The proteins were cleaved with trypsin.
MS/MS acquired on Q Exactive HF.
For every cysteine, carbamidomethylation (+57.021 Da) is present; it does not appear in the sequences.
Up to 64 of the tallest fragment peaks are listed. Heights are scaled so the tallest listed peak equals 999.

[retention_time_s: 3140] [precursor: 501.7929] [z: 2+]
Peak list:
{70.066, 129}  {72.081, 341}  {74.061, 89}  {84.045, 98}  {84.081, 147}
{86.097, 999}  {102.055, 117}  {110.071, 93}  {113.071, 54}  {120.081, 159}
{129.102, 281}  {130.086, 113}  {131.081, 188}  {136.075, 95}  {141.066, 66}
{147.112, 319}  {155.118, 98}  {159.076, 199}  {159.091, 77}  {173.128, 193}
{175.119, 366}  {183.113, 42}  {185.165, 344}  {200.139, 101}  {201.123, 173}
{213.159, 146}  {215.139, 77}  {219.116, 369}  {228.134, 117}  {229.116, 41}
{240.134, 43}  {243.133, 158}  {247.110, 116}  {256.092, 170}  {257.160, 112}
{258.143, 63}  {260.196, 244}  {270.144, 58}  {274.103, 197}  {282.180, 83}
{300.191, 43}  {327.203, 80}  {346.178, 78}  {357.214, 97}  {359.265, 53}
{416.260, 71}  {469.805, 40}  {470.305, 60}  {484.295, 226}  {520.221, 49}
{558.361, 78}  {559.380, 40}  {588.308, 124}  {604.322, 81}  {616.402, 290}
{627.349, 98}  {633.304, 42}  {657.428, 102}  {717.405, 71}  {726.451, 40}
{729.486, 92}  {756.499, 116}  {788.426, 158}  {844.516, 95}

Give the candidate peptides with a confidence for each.
ASDLGSIVIK - confident

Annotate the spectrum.
m/z 147.112: y(1)+
m/z 260.196: y(2)+
m/z 359.265: y(3)+
m/z 559.380: y(5)+
m/z 616.402: y(6)+
m/z 729.486: y(7)+
m/z 844.516: y(8)+
m/z 159.076: b(2)+
m/z 274.103: b(3)+
m/z 129.102: y(1)-H2O+
m/z 130.086: y(1)-NH3+
m/z 300.191: y(6)-NH3++
m/z 141.066: b(2)-H2O+
m/z 256.092: b(3)-H2O+
m/z 131.081: a(2)+
m/z 240.134: internal-LGS-H2O
m/z 258.143: internal-LGS
m/z 357.214: internal-GSIV
m/z 72.081: V immonium
m/z 84.081: K-NH3 immonium
m/z 86.097: L/I immonium

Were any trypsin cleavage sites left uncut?
It has none.

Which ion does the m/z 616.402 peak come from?
m/z 616.402 is due to y(6)+, that is, the last 6 residues (GSIVIK), charge 1+.